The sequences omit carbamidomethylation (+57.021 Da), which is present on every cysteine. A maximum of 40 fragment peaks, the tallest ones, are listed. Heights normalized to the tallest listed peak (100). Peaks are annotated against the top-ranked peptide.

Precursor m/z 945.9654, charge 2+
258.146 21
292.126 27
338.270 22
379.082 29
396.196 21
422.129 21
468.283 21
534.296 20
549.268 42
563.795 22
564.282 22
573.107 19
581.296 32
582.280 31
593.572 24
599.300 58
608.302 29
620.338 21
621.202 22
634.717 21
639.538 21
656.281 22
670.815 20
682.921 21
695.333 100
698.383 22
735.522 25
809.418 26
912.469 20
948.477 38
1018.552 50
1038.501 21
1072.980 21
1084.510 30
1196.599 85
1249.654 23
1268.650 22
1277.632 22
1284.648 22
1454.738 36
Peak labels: 608.30 -> y6; 695.33 -> y7; 1018.55 -> y10; 599.30 -> b5; 1196.60 -> b10; 581.30 -> b5-H2O; 582.28 -> b5-NH3; 258.15 -> internal ISG; 468.28 -> internal PIISG
Best hit: ELEQVCNPIISGLYQGA - 90%
Mods: only the fixed ones
Formula: C82H131N21O28S
Error: -1.6 ppm
Explained intensity: 36%
Cleavages seen: 4 of 16
Peptide ends: one end was not made by the enzyme
Stretches of unproven order: E1-V5, C6-N7, P8-I10, G12-A17

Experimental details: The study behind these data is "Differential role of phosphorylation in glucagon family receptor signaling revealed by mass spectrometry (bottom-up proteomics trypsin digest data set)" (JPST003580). The material is from Homo sapiens. Sample conditions: strain: FreeStyle 293-F; material: cells; treatment: glucagon (1-29); dose: 1 µM; time: 10 min. enzyme=trypsin.